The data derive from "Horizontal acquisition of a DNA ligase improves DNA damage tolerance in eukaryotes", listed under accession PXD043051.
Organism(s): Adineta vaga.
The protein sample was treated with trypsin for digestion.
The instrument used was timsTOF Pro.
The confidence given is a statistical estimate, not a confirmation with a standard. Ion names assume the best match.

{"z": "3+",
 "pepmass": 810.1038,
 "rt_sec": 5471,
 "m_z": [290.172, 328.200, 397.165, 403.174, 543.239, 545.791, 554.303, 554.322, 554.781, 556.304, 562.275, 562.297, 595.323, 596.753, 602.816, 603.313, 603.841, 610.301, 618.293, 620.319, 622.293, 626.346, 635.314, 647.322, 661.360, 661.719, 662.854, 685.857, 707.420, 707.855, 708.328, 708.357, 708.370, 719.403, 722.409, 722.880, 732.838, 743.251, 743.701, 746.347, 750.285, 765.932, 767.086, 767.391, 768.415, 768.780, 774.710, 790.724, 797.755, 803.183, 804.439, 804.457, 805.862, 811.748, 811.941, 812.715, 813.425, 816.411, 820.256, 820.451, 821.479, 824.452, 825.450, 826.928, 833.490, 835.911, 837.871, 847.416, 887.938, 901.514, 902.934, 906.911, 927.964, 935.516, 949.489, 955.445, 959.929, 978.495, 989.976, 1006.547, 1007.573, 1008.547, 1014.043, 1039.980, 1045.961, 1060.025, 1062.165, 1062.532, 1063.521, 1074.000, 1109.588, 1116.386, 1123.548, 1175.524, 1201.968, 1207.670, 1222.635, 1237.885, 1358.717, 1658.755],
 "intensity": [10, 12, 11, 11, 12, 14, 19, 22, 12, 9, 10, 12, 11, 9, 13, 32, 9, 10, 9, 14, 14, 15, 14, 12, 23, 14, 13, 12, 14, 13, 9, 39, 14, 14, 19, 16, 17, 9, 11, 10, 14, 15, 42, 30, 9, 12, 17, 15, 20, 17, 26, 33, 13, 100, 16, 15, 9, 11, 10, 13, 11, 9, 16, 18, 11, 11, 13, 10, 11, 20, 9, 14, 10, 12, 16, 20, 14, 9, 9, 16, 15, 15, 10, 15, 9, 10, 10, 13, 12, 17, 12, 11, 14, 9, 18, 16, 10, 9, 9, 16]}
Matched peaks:
ion	m/z
y7-NH3+	804.457
parent-NH3+++	804.439
b12++	661.360
y6+	722.409
y10++	554.303
y9+	1006.547
y10-NH3++	545.791
b10+	1123.548
b7+	820.451
b11-H2O++	602.816
y8+	935.516
y7+	821.479
y11-NH3++	595.323
b10++	562.275
b11+	1222.635
y11++	603.841
Proposed sequence: ILDHLDIDTSVVTANVGLYLEK
Confidence: 0.90
Modified residues: none | Calculated monoisotopic mass: 2427.2897 Da | Explained intensity: 17% | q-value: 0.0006 | Precursor neutral mass: 2427.290 Da | Residues whose order the peaks leave open: I1-I7, D8-S10, G17-K22